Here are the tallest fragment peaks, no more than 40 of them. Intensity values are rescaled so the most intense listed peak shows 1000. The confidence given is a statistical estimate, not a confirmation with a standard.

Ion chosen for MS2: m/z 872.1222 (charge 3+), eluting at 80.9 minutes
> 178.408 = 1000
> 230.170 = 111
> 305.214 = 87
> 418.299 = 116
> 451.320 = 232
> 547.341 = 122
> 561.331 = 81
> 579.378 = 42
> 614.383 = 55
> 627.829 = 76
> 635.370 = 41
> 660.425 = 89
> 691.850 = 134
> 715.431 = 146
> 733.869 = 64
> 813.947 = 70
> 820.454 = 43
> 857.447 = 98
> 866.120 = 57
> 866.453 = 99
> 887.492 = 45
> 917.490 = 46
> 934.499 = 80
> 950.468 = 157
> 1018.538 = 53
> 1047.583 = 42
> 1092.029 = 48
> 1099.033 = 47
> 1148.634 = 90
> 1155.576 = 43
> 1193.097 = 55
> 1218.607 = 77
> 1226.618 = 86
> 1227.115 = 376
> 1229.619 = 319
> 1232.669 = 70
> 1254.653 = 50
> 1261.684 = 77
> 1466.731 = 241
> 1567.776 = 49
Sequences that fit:
1. [TMTpro]-LEIC[Carbamidomethyl]NLTPDTLTSDTYK[TMTpro] with a sodium ion in place of a proton (+21.982 Da) (unlocalised) - fairly confident
Source protein: Calpain-2 catalytic subunit (CAPN2, P17655); Protein positions: 338-354; Taxon: Homo sapiens
Matched peaks: 1466.731 -> y10, 451.320 -> y1, 715.431 -> y3, 547.341 -> b2, 418.299 -> b1, 866.453 -> parent-NH3³⁺, 1148.634 -> b7, 660.425 -> b3, 305.214 -> whole tag, 934.499 -> b5, 1232.669 -> y8, 733.869 -> y10²⁺, 866.120 -> parent-H2O³⁺, 614.383 -> y2, 1018.538 -> y6, 1567.776 -> y11, 1099.033 -> y16²⁺, 917.490 -> y5, 820.454 -> b4, 1047.583 -> b6

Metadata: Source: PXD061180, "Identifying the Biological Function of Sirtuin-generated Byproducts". The sample under study is from Homo sapiens. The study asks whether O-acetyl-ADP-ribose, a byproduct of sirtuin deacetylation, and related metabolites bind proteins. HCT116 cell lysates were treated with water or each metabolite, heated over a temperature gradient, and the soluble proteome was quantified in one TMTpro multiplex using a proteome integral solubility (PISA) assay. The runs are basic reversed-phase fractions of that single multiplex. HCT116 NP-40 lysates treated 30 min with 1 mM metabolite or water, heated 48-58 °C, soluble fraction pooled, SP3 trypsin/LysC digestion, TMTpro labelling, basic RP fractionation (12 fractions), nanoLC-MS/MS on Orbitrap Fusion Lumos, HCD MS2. Sample conditions: strain: HCT116; material: cell lysate; extract: soluble fraction after 48-58 °C heat gradient; multiplexed treatments: water control, O-acetyl-ADP-ribose, ADP-ribose, nicotinamide, NAD, AMP (1 mM each). Proteins were cut into peptides with trypsin. Spectra from Orbitrap Fusion Lumos, fragmentation method HCD.